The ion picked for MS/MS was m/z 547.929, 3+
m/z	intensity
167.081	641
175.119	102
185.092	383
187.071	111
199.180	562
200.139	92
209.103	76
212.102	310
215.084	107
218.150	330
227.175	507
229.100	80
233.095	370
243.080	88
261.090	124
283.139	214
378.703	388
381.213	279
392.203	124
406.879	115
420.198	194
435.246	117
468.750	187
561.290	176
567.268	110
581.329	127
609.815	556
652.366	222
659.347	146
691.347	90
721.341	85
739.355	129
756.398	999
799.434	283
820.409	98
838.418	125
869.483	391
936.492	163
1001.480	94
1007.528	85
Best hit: EMYPNAHFATVYAK
ID confidence: 99%
Alternative assignments: none
Calculated mass: 1640.7657 Da
Bond coverage: 10 of 13
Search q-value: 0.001
Protein match: Xanthine-guanine phosphoribosyltransferase (gpt, Q5LRI5)
Position in protein: 120-133
Organism: Ruegeria pomeroyi
Observed mass: 1640.765 Da
Assignments:
218.150: y2
381.213: y3
581.329: y5
652.366: y6
799.434: y7
936.492: y8
468.750: y8^2+
1007.528: y9
561.290: y10^2+
609.815: y11^2+
406.879: y11^3+
691.347: y12^2+
261.090: b2
200.139: y2-18
243.080: b2-18
233.095: a2
283.139: internal PNA
420.198: internal PNAH
567.268: internal PNAHF

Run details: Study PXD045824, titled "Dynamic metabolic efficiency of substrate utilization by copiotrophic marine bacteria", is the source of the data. The study's record names Alteromonas macleodii and Ruegeria pomeroyi DSS-3. Sample conditions: strain: DSS-3; material: cells; medium: acetate. Proteins were subjected to digestion with trypsin. Instrument: Orbitrap Fusion.